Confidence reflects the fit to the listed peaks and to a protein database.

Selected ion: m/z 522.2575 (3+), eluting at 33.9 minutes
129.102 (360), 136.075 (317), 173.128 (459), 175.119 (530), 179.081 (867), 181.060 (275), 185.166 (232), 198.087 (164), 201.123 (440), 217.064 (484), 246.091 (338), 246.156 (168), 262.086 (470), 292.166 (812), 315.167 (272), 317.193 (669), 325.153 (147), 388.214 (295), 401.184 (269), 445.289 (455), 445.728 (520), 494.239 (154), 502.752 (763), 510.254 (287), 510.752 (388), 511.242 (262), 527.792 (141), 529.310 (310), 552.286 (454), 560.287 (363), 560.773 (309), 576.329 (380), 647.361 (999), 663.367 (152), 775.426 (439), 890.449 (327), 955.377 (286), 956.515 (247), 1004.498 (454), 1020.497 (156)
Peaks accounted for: y6 647.361, y9++ 502.752, y3 317.193, y1 175.119, y8++ 445.728, b2 262.086, SL-CO internal 173.128, y4 445.289, y10++ 552.286, y9 1004.498, SL internal 201.123, y7 775.426, y5 576.329, y8 890.449, y7++ 388.214, NSL internal 315.167, y2 246.156, b2-CH4SO 198.087, y9-NH3++ 494.239
Suggested sequence: M(ox)NSLVNN(deam)QAMKAAR
Estimated probability: 0.99
Mods: oxidation on M1 and deamidation on N7
Molecular formula: C62H109N21O22S2
Calculated monoisotopic mass: 1563.7497 Da
Precursor mass error: +0.6 ppm
Share of listed intensity explained: 55%
Bond coverage: 11 of 13
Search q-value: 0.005
Measured neutral mass: 1563.751 Da
Order not shown by the fragments: M1-N2, S3-L4

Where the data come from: Organism of origin: Arabidopsis thaliana. In vitro ubiquitylation reactions stopped with urea, reduced and alkylated (or not), trypsin digested, desalted; C18 nano-LC 120 min gradient on Q Exactive Plus, Top10 DDA HCD; GG/LRGG remnant search. Protease: trypsin. The mass spectrometer was Q Exactive Plus.